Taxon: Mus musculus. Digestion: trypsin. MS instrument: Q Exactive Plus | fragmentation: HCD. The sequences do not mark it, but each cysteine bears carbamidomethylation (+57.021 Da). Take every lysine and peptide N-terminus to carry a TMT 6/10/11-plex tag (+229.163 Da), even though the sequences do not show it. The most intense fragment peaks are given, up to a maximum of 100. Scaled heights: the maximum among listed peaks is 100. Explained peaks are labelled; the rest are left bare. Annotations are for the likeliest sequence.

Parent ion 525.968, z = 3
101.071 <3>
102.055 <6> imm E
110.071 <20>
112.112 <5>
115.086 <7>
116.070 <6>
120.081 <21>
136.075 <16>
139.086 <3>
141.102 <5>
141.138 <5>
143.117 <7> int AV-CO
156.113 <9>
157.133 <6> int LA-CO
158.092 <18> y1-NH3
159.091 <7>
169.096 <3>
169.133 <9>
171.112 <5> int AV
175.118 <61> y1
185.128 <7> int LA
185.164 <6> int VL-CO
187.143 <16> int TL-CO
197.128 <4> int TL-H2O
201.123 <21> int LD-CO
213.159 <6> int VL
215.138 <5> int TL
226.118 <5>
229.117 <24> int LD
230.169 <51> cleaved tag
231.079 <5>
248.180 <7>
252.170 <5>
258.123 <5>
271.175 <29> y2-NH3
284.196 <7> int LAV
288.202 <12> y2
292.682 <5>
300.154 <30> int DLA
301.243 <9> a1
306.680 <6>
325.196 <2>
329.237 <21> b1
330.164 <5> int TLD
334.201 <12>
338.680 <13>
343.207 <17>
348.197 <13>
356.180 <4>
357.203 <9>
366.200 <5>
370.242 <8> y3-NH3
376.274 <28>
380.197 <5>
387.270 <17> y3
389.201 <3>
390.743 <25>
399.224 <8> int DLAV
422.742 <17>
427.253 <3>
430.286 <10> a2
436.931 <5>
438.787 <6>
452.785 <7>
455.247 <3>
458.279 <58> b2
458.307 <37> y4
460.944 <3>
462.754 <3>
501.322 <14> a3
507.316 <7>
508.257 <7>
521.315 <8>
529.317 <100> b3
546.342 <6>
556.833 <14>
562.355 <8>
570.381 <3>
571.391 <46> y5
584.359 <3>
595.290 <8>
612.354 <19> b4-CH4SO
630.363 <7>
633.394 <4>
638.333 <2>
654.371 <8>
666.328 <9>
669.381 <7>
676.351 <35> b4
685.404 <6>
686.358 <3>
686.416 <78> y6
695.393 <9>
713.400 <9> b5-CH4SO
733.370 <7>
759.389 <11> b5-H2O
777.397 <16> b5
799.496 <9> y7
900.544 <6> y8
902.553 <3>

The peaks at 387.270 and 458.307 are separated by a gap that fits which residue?
With a residue mass of 71.037, alanine (A) matches the gap of 71.037.

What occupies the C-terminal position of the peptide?
That is arginine (R).

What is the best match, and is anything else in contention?
VEAM[Oxidation]TLDLAVLR [firm]

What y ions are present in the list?
y1, y2, y3, y4, y5, y6, y7 and y8.